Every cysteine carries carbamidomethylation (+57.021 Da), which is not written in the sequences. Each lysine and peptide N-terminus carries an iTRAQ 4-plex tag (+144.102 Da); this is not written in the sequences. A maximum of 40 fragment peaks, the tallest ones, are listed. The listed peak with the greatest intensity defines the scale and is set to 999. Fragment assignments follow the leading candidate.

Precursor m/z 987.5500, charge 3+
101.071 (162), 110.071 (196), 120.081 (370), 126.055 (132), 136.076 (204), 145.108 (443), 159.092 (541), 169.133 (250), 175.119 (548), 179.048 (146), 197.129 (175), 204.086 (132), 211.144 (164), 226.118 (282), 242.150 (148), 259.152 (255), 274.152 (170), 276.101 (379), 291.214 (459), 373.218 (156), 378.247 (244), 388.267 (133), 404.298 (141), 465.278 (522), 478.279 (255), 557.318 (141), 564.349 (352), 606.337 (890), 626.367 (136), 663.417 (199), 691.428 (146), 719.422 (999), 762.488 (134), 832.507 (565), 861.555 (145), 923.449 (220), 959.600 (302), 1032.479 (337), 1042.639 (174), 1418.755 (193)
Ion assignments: 291.214 = y1; 378.247 = y2; 465.278 = y3; 564.349 = y4; 663.417 = y5; 762.488 = y6; 861.555 = y7; 478.279 = b3; 606.337 = b4; 719.422 = b5; 832.507 = b6; 1042.639 = b8; 691.428 = a5; 169.133 = internal-PV-CO; 197.129 = internal-PV; 211.144 = internal-LP; 242.150 = internal-IQ; 101.071 = imm(Q); 136.076 = imm(Y); 145.108 = tag ion
Leading candidate: YGIQILPLPVMGGQSQASDVVVVSSK (90%)
PTMs: only the fixed ones | Molecular formula: C127[13C]6H222N32[15N]2O39S | Calculated monoisotopic mass: 2959.6296 Da | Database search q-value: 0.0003 | Protein match: Protein OS-9 (Os9, Q8K2C7) | Residues: 41-66 | Observed mass: 2959.628 Da

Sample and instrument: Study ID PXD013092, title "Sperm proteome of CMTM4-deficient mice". Derived from Mus musculus. The digesting enzyme was trypsin. Mass spectrometer: Q Exactive.